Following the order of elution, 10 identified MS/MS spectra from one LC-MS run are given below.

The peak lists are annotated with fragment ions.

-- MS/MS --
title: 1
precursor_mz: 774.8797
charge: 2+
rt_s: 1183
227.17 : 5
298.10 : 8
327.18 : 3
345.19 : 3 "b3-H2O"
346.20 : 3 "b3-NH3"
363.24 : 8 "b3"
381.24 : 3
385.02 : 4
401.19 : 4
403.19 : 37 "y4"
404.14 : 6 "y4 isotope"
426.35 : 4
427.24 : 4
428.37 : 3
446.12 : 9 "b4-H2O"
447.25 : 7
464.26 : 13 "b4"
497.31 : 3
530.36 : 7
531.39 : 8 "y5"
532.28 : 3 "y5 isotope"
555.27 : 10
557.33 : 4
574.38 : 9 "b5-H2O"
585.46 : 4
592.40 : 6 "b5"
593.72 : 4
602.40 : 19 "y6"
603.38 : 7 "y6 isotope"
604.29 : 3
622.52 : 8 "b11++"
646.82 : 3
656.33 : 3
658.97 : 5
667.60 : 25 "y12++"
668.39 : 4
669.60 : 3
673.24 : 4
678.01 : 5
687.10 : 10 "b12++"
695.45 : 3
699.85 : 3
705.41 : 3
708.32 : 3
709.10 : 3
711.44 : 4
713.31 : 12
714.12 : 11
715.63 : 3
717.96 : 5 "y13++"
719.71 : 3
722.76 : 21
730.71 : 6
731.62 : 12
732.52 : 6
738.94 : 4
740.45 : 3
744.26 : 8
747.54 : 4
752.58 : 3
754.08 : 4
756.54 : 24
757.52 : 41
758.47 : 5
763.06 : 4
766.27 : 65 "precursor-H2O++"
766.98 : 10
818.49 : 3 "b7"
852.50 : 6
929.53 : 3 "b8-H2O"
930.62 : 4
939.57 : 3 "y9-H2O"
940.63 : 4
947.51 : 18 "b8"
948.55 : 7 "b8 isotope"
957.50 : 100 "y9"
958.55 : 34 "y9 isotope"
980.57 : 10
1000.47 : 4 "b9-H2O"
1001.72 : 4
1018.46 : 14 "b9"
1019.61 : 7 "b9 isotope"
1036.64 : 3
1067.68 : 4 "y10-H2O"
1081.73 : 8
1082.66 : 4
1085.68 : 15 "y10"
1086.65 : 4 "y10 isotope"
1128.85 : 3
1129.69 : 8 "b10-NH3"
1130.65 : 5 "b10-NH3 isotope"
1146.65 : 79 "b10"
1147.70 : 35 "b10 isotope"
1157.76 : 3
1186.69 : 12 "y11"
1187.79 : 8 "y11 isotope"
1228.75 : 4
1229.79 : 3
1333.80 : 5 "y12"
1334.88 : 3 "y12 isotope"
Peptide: NTFTKPEEAKPEAS
How sure: 0.99
Precursor mass error: -1.2 ppm
Backbone bonds with an ion: 11 of 13
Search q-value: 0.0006
Precursor neutral mass: 1547.745 Da

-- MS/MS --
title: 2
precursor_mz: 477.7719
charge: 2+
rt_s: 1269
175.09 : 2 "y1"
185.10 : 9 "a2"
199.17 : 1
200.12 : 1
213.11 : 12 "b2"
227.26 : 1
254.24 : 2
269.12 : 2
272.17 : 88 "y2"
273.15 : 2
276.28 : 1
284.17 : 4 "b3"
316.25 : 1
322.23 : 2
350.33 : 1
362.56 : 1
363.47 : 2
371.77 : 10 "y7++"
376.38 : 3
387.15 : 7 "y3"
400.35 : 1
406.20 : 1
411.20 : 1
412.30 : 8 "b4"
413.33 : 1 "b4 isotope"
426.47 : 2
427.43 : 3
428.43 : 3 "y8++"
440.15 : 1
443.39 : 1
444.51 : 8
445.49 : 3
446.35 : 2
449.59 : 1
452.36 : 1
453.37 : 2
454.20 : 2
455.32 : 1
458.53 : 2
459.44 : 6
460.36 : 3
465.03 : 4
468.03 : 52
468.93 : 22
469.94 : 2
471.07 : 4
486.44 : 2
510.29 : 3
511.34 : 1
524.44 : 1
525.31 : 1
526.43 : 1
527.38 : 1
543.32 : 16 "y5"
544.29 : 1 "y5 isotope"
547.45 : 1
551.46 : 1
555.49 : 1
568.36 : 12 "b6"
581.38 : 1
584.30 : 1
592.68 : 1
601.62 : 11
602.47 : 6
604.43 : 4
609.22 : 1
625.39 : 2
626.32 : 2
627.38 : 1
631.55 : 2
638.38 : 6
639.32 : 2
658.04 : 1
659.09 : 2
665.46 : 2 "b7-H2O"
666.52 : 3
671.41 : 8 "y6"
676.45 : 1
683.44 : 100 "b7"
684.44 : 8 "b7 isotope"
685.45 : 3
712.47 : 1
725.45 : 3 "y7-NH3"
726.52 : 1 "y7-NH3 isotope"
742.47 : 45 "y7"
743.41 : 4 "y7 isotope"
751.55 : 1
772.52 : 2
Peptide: VIAQGVDPR
How sure: 0.99
Precursor mass error: -0.2 ppm
Backbone bonds with an ion: 7 of 8
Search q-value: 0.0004
Precursor neutral mass: 953.529 Da

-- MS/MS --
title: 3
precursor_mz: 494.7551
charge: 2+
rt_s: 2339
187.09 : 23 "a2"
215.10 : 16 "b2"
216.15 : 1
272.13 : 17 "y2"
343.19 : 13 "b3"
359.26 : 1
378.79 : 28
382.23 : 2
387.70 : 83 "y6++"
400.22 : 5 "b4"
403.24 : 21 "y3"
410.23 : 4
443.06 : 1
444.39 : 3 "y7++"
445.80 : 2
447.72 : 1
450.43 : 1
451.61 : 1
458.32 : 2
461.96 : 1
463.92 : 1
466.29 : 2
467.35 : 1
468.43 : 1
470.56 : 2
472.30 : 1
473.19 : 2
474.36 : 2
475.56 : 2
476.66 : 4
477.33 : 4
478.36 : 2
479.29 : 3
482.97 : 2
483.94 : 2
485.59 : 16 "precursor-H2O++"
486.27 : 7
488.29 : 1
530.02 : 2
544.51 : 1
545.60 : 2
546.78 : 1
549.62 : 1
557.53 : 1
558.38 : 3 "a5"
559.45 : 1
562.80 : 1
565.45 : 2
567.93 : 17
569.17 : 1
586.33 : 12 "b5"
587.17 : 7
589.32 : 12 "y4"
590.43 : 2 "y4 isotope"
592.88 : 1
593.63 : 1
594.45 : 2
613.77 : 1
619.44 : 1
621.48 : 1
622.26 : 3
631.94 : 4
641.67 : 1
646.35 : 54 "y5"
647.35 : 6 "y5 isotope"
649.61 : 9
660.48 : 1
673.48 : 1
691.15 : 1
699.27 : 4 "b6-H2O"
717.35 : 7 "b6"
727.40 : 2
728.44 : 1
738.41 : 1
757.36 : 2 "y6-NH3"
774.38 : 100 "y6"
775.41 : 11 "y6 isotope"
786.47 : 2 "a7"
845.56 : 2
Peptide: TIQGWMPR
How sure: 0.99
Precursor mass error: -0.4 ppm
Backbone bonds with an ion: 6 of 7
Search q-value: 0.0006
Precursor neutral mass: 987.496 Da

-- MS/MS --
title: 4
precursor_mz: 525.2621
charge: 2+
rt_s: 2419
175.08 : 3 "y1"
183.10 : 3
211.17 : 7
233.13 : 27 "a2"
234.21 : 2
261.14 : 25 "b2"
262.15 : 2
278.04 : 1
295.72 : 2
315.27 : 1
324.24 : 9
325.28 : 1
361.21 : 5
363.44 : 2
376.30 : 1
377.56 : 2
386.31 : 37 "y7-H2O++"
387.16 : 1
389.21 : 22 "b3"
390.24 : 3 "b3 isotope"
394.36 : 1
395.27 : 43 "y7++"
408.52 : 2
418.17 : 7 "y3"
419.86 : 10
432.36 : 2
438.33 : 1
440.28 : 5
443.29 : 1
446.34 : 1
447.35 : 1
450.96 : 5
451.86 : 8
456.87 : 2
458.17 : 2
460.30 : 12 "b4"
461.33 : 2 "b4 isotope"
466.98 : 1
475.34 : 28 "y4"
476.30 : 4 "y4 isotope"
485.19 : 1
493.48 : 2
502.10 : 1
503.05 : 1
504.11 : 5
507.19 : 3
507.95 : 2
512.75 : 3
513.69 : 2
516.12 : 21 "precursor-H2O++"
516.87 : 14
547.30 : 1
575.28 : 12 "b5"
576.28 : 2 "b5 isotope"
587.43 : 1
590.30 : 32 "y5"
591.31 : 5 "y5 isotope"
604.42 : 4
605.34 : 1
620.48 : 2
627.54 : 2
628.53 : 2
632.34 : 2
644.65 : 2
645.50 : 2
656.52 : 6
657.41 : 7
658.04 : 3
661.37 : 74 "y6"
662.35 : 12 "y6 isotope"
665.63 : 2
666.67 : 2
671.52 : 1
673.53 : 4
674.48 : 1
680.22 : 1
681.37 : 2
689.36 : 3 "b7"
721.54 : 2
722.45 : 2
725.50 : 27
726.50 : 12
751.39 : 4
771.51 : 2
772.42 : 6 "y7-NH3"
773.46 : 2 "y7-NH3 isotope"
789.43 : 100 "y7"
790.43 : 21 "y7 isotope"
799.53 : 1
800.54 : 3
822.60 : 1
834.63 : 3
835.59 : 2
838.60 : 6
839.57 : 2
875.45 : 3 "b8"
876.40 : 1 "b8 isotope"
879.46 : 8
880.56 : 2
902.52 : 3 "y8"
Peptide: FLQADGGWR
How sure: 0.99
Precursor mass error: +0.6 ppm
Backbone bonds with an ion: 8 of 8
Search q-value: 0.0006
Precursor neutral mass: 1048.510 Da

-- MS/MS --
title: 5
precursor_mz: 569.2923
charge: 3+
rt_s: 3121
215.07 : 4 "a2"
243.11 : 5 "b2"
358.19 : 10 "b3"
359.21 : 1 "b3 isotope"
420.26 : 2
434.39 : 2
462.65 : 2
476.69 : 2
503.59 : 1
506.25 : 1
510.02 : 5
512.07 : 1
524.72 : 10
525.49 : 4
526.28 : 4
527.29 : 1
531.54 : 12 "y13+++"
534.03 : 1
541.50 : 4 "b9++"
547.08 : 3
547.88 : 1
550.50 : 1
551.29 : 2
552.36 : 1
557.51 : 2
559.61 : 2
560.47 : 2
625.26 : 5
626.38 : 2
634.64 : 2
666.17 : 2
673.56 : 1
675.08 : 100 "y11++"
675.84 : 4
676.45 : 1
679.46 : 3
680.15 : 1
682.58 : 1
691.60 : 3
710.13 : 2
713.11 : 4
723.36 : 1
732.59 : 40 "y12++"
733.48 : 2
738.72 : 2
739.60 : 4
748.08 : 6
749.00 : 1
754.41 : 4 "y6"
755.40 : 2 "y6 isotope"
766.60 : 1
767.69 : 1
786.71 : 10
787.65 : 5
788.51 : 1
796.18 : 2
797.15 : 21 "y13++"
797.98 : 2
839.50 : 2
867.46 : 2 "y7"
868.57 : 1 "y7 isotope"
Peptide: IEDPREVLEVSYEK
How sure: 0.99
Precursor mass error: -1.1 ppm
Backbone bonds with an ion: 6 of 13
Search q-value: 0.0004
Precursor neutral mass: 1704.855 Da

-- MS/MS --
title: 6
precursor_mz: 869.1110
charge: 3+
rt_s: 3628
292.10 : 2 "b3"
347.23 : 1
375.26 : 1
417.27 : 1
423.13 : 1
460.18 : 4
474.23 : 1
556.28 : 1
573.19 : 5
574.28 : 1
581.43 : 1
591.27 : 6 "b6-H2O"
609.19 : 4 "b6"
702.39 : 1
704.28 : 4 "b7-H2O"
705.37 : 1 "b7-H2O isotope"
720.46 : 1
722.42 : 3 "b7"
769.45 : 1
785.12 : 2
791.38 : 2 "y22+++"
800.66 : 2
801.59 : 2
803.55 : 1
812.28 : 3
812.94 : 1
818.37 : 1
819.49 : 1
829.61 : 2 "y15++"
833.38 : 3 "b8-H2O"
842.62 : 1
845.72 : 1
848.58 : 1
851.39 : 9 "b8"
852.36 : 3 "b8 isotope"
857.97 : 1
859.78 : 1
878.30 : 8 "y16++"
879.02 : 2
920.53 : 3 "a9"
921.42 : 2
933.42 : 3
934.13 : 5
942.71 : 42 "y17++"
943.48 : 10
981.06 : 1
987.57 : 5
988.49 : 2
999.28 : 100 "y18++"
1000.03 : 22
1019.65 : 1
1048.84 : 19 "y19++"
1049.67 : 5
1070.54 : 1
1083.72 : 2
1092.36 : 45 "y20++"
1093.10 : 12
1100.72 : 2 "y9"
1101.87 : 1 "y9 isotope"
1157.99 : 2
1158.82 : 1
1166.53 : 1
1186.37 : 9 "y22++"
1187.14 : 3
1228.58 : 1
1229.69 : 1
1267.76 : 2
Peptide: SFGMSVIEPGTTAVQLPTKEDLER
How sure: 0.99
Precursor mass error: +0.3 ppm
Backbone bonds with an ion: 9 of 23
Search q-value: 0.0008
Precursor neutral mass: 2604.311 Da

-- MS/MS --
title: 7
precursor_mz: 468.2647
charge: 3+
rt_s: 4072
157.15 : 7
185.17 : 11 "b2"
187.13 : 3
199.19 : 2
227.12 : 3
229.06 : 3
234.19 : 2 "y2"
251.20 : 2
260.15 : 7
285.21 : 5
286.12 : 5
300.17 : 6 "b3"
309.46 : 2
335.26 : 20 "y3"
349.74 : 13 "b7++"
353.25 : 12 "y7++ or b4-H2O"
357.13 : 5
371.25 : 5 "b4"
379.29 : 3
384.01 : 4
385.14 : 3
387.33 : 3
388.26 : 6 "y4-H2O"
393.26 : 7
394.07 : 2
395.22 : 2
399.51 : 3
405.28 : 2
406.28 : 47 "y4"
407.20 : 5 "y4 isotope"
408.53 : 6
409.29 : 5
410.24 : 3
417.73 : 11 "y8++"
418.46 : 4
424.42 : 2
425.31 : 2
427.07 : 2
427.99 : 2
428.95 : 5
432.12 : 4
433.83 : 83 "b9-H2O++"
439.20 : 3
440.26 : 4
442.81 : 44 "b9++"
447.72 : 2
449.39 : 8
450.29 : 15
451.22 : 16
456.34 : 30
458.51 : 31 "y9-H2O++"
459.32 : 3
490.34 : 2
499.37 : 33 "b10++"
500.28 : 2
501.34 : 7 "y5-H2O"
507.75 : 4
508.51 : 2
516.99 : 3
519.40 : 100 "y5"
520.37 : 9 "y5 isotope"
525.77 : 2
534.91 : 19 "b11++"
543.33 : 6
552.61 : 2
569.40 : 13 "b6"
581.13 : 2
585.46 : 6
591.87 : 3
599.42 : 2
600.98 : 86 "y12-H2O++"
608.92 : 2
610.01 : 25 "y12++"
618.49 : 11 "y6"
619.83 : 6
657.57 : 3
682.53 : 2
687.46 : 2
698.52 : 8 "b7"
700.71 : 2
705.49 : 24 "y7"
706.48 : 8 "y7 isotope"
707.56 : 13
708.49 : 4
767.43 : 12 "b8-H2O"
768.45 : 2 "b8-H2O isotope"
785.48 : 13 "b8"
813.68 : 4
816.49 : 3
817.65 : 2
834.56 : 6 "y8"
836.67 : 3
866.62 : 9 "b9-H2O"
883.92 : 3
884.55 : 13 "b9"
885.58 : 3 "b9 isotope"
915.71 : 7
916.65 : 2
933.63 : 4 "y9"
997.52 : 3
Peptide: ALDAVVESVLATSK
How sure: 0.99
Precursor mass error: +0.5 ppm
Backbone bonds with an ion: 11 of 13
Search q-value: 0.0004
Precursor neutral mass: 1401.772 Da

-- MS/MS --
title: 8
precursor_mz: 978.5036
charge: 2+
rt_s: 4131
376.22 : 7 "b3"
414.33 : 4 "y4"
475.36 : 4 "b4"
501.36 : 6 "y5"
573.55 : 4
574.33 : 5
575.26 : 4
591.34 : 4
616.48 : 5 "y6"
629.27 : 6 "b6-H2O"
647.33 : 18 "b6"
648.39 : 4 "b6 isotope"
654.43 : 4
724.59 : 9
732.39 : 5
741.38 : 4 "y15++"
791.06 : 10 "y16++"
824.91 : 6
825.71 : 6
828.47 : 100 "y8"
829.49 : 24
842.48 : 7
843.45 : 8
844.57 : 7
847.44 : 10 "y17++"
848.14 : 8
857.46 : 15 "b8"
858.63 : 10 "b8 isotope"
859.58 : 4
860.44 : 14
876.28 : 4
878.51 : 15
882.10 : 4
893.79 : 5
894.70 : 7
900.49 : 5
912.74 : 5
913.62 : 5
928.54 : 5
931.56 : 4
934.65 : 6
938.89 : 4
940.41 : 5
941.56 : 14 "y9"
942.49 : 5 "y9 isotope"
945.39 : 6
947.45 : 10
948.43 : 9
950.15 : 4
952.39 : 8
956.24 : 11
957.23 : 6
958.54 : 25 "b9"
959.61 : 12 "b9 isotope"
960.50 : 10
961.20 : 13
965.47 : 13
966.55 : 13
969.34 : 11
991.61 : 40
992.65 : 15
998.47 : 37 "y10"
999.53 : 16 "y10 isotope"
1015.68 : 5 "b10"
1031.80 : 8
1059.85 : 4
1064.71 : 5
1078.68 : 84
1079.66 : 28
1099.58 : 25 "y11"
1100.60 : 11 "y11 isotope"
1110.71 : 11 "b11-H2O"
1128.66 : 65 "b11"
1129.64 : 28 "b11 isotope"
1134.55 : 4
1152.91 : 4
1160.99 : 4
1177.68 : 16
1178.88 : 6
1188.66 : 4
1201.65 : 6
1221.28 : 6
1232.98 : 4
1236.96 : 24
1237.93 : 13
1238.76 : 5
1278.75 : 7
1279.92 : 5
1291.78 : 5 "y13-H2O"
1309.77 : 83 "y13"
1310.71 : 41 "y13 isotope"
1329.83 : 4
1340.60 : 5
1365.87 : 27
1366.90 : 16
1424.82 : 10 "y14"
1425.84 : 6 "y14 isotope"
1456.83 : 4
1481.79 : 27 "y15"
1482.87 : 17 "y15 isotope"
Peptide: FDLVGDPLTGLPDDSPAVK
How sure: 0.99
Precursor mass error: +2.0 ppm
Backbone bonds with an ion: 12 of 18
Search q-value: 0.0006
Precursor neutral mass: 1954.993 Da

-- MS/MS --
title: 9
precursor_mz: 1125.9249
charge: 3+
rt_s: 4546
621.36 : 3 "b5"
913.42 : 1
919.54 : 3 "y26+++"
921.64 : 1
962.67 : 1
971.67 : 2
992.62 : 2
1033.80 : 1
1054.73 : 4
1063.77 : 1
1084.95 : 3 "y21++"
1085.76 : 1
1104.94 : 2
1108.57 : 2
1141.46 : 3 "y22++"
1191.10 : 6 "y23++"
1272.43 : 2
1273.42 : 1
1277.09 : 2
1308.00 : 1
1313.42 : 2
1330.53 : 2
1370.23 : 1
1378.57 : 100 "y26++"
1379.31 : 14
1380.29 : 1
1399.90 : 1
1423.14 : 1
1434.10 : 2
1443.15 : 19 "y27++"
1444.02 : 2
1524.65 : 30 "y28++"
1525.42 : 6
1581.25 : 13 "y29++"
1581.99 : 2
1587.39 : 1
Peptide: SQIYEPDYVIVQDVTLLDVVDVASGLKPDGK
How sure: 0.90
Precursor mass error: +0.9 ppm
Backbone bonds with an ion: 7 of 30
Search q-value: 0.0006
Precursor neutral mass: 3374.753 Da

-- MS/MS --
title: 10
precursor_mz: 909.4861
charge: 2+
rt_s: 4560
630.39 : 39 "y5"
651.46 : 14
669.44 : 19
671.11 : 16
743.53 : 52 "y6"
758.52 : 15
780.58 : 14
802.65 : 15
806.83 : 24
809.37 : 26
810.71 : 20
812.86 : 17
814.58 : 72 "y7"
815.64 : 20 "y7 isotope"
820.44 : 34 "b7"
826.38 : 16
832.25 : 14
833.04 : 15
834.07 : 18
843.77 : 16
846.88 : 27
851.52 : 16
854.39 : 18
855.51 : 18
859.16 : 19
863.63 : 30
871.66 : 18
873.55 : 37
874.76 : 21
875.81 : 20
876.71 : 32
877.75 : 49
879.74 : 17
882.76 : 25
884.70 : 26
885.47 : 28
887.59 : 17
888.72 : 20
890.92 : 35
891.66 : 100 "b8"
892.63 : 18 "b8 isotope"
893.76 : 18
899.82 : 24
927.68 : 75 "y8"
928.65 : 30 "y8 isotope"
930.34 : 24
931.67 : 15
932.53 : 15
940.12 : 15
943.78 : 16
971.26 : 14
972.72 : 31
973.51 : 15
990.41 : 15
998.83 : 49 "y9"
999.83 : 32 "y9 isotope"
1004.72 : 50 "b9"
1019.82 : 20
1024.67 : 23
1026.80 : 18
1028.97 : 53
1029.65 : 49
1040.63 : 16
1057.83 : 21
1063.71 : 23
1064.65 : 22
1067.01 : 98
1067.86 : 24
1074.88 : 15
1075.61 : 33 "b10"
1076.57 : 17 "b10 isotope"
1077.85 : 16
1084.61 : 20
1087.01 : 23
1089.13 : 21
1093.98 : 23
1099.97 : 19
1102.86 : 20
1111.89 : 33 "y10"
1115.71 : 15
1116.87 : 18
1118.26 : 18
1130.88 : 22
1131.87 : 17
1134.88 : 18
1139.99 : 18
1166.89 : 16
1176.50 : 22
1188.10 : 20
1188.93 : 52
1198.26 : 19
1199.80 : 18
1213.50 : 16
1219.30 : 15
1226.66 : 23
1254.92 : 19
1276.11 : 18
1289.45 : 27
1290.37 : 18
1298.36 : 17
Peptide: YEDLADLAIALNEIVR
How sure: 0.90
Precursor mass error: +0.3 ppm
Backbone bonds with an ion: 6 of 15
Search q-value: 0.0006
Precursor neutral mass: 1816.958 Da

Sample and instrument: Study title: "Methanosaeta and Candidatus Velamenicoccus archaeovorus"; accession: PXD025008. Recorded for this sample: run type: fraction series; organism: Methanosaeta and Candidatus Velamenicoccus archaeovorus (enrichment culture); material: cells; medium: methanogenic medium with limonene as carbon source; fraction: gel slice 10. Proteins were subjected to digestion with trypsin. Run on LTQ Orbitrap Velos, fragmented with CID. Fragment m/z values are accurate only to about 0.5.